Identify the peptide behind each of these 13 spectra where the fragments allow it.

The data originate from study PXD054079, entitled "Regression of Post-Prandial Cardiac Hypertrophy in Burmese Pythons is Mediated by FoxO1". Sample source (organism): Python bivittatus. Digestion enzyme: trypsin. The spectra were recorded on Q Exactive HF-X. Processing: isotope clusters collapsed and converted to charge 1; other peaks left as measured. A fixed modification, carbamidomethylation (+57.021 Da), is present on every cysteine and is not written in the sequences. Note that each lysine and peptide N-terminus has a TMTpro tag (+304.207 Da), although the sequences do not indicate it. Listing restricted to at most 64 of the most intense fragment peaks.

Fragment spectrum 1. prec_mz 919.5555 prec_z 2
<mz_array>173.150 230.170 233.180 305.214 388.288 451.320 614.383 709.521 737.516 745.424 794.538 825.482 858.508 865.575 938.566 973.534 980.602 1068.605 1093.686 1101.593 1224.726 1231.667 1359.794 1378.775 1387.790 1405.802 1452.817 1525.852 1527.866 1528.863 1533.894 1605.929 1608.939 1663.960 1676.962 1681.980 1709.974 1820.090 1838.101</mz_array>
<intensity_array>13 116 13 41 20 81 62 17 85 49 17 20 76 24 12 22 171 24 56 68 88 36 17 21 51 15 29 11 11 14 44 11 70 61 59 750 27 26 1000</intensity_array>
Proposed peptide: KGADIMYK
Estimated confidence: 99%
Ion assignments:
| m/z | ion |
|---|---|
| 305.214 | whole tag |
| 451.320 | y_1 |
| 614.383 | y_2 |
| 709.521 | a_1 |
| 737.516 | b_1 |
| 745.424 | y_3 |
| 794.538 | b_2 |
| 858.508 | y_4 |
| 865.575 | b_3 |
| 973.534 | y_5 |
| 980.602 | b_4 |
| 1093.686 | b_5 |
| 1101.593 | y_7 |
| 1224.726 | b_6 |
| 1359.794 | a_7 |
| 1387.790 | b_7 |
| 1838.101 | p |

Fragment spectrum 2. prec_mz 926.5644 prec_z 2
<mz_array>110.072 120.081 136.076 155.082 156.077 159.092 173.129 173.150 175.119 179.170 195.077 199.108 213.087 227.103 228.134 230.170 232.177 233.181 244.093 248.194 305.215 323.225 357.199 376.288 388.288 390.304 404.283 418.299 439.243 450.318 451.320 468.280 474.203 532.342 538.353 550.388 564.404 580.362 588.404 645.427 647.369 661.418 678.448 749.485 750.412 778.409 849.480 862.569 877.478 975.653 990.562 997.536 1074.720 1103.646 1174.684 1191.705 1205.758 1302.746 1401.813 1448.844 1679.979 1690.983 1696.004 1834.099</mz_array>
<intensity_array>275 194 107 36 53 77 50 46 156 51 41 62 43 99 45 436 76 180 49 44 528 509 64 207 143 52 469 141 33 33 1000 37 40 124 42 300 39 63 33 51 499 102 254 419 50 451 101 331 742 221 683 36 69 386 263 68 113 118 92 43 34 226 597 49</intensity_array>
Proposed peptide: VQDMVILAQVK
Estimated confidence: 99%
Ion assignments:
| m/z | ion |
|---|---|
| 228.134 | int(QV) |
| 244.093 | int(QD) |
| 305.215 | whole tag |
| 376.288 | a_1 |
| 404.283 | b_1 |
| 451.320 | y_1 |
| 474.203 | int(QDMV) |
| 532.342 | b_2 |
| 550.388 | y_2 |
| 647.369 | b_3 |
| 661.418 | y_3-NH3 |
| 678.448 | y_3 |
| 749.485 | y_4 |
| 750.412 | a_4 |
| 778.409 | b_4 |
| 849.480 | a_5 |
| 862.569 | y_5 |
| 877.478 | b_5 |
| 975.653 | y_6 |
| 990.562 | b_6 |
| 1074.720 | y_7 |
| 1103.646 | b_7 |
| 1174.684 | b_8 |
| 1205.758 | y_8 |
| 1302.746 | b_9 |
| 1401.813 | b_10 |
| 1448.844 | y_10 |

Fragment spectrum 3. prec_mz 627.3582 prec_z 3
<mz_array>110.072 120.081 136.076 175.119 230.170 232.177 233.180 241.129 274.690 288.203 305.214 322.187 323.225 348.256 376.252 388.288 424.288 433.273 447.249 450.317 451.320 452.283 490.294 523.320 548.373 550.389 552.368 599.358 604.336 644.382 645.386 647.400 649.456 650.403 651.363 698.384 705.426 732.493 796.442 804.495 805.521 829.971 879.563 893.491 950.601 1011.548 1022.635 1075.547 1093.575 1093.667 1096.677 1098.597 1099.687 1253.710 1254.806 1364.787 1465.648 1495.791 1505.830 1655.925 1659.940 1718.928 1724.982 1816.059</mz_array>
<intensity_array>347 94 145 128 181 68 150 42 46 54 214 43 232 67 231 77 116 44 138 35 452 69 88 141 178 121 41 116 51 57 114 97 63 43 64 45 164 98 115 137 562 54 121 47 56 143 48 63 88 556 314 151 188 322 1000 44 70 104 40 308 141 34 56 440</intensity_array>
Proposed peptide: FM[Oxidation]YVVDTRPK
Estimated confidence: 90%
Ion assignments:
| m/z | ion |
|---|---|
| 120.081 | Imm-F |
| 136.076 | Imm-Y |
| 274.690 | y_2++ |
| 305.214 | whole tag |
| 424.288 | a_1 |
| 451.320 | y_1 |
| 452.283 | b_1 |
| 548.373 | y_2 |
| 698.384 | b_3-CH4SO |
| 805.521 | y_4 |
| 1011.548 | b_6-CH4SO |
| 1075.547 | b_6 |
| 1364.787 | y_9-CH4SO |

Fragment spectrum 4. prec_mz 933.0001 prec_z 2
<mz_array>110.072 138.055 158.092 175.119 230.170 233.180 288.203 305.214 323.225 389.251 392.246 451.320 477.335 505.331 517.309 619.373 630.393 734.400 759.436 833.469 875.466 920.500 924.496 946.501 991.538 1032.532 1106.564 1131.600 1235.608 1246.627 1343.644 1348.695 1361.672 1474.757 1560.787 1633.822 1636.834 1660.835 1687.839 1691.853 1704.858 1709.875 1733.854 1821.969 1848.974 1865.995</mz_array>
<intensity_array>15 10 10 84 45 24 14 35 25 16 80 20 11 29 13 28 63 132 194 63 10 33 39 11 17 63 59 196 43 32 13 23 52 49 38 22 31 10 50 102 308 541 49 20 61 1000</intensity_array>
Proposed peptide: SLNDVSADELQTIR
Estimated confidence: 99%
Ion assignments:
| m/z | ion |
|---|---|
| 158.092 | y_1-NH3 |
| 175.119 | y_1 |
| 288.203 | y_2 |
| 305.214 | whole tag |
| 389.251 | y_3 |
| 392.246 | b_1 |
| 477.335 | a_2 |
| 505.331 | b_2 |
| 517.309 | y_4 |
| 619.373 | b_3 |
| 630.393 | y_5 |
| 734.400 | b_4 |
| 759.436 | y_6 |
| 833.469 | b_5 |
| 920.500 | b_6 |
| 991.538 | b_7 |
| 1032.532 | y_9 |
| 1106.564 | b_8 |
| 1131.600 | y_10 |
| 1235.608 | b_9 |
| 1246.627 | y_11 |
| 1343.644 | y_12-NH3 |
| 1348.695 | b_10 |

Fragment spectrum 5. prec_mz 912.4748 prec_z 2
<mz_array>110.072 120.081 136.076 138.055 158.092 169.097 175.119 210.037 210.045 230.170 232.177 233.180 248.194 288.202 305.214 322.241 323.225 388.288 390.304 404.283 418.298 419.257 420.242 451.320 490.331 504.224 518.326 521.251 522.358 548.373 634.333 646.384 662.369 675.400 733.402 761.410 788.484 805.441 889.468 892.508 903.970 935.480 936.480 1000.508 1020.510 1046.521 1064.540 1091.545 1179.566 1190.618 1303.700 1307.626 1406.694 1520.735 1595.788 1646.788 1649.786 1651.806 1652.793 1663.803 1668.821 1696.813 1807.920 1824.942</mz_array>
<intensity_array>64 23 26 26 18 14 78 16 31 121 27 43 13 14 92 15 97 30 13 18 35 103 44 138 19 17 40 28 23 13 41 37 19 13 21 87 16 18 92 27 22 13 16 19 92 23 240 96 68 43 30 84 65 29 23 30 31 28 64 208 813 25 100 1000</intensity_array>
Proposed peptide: NVQDQMAVLMQSR
Estimated confidence: 99%
Ion assignments:
| m/z | ion |
|---|---|
| 158.092 | y_1-NH3 |
| 175.119 | y_1 |
| 305.214 | whole tag |
| 419.257 | b_1 |
| 490.331 | a_2 |
| 504.224 | y_4-NH3 |
| 518.326 | b_2 |
| 521.251 | y_4 |
| 634.333 | y_5 |
| 646.384 | b_3 |
| 733.402 | y_6 |
| 761.410 | b_4 |
| 889.468 | b_5 |
| 903.970 | p-NH3++ |
| 935.480 | y_8 |
| 1020.510 | b_6 |
| 1046.521 | y_9-NH3 |
| 1091.545 | b_7 |
| 1190.618 | b_8 |
| 1303.700 | b_9 |

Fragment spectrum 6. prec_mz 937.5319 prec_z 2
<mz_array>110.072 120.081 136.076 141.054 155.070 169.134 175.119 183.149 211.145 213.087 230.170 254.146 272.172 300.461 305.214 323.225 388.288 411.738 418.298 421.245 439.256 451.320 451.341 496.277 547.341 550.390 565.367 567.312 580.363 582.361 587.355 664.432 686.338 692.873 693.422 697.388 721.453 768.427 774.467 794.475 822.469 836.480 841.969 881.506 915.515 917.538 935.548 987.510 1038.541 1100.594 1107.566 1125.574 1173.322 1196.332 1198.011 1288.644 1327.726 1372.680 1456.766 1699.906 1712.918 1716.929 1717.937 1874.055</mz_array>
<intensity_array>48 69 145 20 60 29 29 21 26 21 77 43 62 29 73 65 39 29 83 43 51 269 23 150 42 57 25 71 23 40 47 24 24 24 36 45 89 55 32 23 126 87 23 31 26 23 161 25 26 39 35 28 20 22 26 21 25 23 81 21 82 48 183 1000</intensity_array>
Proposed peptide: IEQVLSEVLGTEPR
Estimated confidence: 90%
Ion assignments:
| m/z | ion |
|---|---|
| 175.119 | y_1 |
| 272.172 | y_2 |
| 305.214 | whole tag |
| 418.298 | b_1 |
| 547.341 | b_2 |
| 774.467 | b_4 |
| 987.510 | y_9 |
| 1100.594 | y_10 |
| 1327.726 | y_12 |
| 1456.766 | y_13 |
| 1874.055 | p |

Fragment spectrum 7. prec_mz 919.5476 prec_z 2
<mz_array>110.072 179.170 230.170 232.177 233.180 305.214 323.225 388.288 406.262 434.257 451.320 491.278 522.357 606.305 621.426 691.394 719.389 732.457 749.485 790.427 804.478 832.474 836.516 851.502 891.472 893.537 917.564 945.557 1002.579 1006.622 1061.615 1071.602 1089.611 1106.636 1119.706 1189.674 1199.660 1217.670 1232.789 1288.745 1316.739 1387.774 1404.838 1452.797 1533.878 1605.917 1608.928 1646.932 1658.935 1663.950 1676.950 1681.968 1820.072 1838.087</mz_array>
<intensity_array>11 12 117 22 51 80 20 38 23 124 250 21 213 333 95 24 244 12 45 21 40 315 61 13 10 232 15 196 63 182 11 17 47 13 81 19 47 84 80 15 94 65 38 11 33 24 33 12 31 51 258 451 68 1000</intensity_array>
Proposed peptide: EGDIILGSQVAK
Estimated confidence: 99%
Ion assignments:
| m/z | ion |
|---|---|
| 305.214 | whole tag |
| 406.262 | a_1 |
| 434.257 | b_1 |
| 451.320 | y_1 |
| 491.278 | b_2 |
| 522.357 | y_2 |
| 606.305 | b_3 |
| 621.426 | y_3 |
| 691.394 | a_4 |
| 719.389 | b_4 |
| 732.457 | y_4-NH3 |
| 749.485 | y_4 |
| 804.478 | a_5 |
| 832.474 | b_5 |
| 836.516 | y_5 |
| 893.537 | y_6 |
| 917.564 | a_6 |
| 945.557 | b_6 |
| 1002.579 | b_7 |
| 1006.622 | y_7 |
| 1061.615 | a_8 |
| 1071.602 | b_8-H2O |
| 1089.611 | b_8 |
| 1119.706 | y_8 |
| 1189.674 | a_9 |
| 1199.660 | b_9-H2O |
| 1217.670 | b_9 |
| 1232.789 | y_9 |
| 1288.745 | a_10 |
| 1316.739 | b_10 |
| 1387.774 | b_11 |
| 1404.838 | y_11 |
| 1838.087 | p |

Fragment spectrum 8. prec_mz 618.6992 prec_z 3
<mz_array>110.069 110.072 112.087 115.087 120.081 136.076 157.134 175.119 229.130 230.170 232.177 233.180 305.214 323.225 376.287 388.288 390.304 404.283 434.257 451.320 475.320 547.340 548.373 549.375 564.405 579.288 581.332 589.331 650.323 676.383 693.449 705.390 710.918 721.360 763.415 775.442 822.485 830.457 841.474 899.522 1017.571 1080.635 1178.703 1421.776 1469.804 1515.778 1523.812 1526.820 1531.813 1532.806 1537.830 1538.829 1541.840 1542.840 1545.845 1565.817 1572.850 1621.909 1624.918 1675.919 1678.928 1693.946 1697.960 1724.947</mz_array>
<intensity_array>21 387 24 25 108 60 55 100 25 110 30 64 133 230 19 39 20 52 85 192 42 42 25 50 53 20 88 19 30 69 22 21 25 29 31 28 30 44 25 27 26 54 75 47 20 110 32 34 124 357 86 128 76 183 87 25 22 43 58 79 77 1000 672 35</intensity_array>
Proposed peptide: ELESLREELK
Estimated confidence: 90%
Ion assignments:
| m/z | ion |
|---|---|
| 112.087 | Imm-R-NH3 |
| 305.214 | whole tag |
| 434.257 | b_1 |
| 451.320 | y_1 |
| 547.340 | b_2 |
| 564.405 | y_2 |
| 676.383 | b_3 |
| 693.449 | y_3 |
| 710.918 | y_9++ |
| 763.415 | b_4 |
| 822.485 | y_4 |
| 1178.703 | y_7 |

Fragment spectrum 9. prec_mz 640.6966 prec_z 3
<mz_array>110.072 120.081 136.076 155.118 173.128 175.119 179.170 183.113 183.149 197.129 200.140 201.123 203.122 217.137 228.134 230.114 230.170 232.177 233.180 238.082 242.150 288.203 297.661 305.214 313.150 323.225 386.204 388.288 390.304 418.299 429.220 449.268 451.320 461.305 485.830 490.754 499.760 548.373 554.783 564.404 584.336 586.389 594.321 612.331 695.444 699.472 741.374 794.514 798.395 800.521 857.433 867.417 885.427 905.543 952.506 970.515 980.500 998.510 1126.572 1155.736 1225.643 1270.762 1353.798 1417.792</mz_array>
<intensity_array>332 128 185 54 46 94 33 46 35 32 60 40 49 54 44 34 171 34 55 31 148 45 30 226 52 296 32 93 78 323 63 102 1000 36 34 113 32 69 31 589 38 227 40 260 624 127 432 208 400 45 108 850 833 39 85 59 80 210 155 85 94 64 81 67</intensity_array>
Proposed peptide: GSYEGSLQVMLK
Estimated confidence: 99%
Ion assignments:
| m/z | ion |
|---|---|
| 136.076 | Imm-Y |
| 173.128 | int(SL-CO) |
| 183.113 | int(SL-H2O) |
| 200.140 | int(QV-CO) |
| 201.123 | int(SL) |
| 228.134 | int(QV) |
| 242.150 | int(LQ) |
| 305.214 | whole tag |
| 386.204 | int(GSLQ) |
| 449.268 | b_2 |
| 451.320 | y_1 |
| 564.404 | y_2 |
| 584.336 | a_3 |
| 594.321 | b_3-H2O |
| 612.331 | b_3 |
| 695.444 | y_3 |
| 741.374 | b_4 |
| 794.514 | y_4 |
| 798.395 | b_5 |
| 857.433 | a_6 |
| 867.417 | b_6-H2O |
| 885.427 | b_6 |
| 905.543 | y_5-NH3 |
| 970.515 | a_7 |
| 980.500 | b_7-H2O |
| 998.510 | b_7 |
| 1126.572 | b_8 |
| 1225.643 | b_9 |

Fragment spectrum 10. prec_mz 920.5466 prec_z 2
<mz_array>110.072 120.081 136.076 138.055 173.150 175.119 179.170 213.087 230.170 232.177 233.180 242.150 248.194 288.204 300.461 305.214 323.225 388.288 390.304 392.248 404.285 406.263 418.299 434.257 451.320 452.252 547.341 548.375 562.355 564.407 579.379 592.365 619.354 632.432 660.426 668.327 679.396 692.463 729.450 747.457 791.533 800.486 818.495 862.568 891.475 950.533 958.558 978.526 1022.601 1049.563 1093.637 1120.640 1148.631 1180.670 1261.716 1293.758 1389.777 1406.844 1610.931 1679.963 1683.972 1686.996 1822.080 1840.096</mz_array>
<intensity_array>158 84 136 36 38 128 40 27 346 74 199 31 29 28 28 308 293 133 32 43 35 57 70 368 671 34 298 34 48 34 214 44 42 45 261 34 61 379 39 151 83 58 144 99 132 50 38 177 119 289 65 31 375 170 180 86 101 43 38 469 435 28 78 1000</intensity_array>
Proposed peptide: ELLSACAVLQK
Estimated confidence: 99%
Ion assignments:
| m/z | ion |
|---|---|
| 242.150 | int(LQ) |
| 305.214 | whole tag |
| 406.263 | a_1 |
| 434.257 | b_1 |
| 451.320 | y_1 |
| 547.341 | b_2 |
| 562.355 | y_2-NH3 |
| 579.379 | y_2 |
| 632.432 | a_3 |
| 660.426 | b_3 |
| 692.463 | y_3 |
| 729.450 | b_4-H2O |
| 747.457 | b_4 |
| 791.533 | y_4 |
| 800.486 | b_5-H2O |
| 818.495 | b_5 |
| 862.568 | y_5 |
| 950.533 | a_6 |
| 978.526 | b_6 |
| 1022.601 | y_6 |
| 1049.563 | b_7 |
| 1093.637 | y_7 |
| 1120.640 | a_8 |
| 1148.631 | b_8 |
| 1180.670 | y_8 |
| 1261.716 | b_9 |
| 1293.758 | y_9 |
| 1389.777 | b_10 |
| 1406.844 | y_10 |
| 1840.096 | p |

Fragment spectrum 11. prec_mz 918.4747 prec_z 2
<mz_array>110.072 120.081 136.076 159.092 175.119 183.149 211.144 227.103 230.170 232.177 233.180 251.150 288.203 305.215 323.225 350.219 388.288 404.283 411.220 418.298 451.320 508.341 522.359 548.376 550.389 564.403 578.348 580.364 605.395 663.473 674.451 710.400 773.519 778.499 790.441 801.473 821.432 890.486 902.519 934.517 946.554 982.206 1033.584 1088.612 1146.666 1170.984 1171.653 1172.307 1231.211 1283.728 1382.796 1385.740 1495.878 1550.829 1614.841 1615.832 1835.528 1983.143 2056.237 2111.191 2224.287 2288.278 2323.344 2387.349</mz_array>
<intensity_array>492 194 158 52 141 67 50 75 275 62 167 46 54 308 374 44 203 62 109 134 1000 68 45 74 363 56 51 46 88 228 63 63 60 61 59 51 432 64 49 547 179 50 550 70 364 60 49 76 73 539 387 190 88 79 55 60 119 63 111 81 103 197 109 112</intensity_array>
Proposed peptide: no confident match

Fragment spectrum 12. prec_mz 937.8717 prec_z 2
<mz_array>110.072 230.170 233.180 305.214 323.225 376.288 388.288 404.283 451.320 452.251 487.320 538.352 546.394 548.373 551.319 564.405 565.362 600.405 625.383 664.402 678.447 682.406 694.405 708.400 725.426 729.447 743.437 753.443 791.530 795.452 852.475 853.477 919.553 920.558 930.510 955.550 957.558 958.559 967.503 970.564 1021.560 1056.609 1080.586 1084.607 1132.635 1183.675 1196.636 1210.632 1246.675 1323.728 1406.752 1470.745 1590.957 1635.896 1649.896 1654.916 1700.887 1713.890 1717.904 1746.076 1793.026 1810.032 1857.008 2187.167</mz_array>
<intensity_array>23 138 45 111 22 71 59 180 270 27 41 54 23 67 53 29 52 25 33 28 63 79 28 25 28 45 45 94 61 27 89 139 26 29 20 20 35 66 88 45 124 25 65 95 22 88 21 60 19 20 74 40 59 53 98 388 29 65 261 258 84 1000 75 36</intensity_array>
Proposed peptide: unknown

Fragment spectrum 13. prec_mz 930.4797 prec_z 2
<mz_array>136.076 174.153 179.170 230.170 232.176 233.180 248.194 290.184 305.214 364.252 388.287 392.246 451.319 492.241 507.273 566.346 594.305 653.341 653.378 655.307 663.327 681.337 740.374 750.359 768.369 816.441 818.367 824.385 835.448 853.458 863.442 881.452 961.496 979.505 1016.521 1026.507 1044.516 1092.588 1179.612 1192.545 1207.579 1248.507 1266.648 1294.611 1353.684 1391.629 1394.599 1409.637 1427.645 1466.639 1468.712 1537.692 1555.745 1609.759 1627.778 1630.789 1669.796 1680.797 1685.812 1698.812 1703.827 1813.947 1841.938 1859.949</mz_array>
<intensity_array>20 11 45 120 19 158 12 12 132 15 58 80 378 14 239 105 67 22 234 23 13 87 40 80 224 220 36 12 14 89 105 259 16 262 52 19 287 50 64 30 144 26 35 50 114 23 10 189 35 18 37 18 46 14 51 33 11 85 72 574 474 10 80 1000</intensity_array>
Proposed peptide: SDADENISASDK
Estimated confidence: 45%
Ion assignments:
| m/z | ion |
|---|---|
| 305.214 | whole tag |
| 364.252 | a_1 |
| 392.246 | b_1 |
| 451.319 | y_1 |
| 507.273 | b_2 |
| 566.346 | y_2 |
| 653.378 | y_3 |
| 1207.579 | b_9 |
| 1294.611 | b_10 |
| 1353.684 | y_10 |
| 1391.629 | b_11-H2O |
| 1409.637 | b_11 |
| 1468.712 | y_11 |
| 1859.949 | p |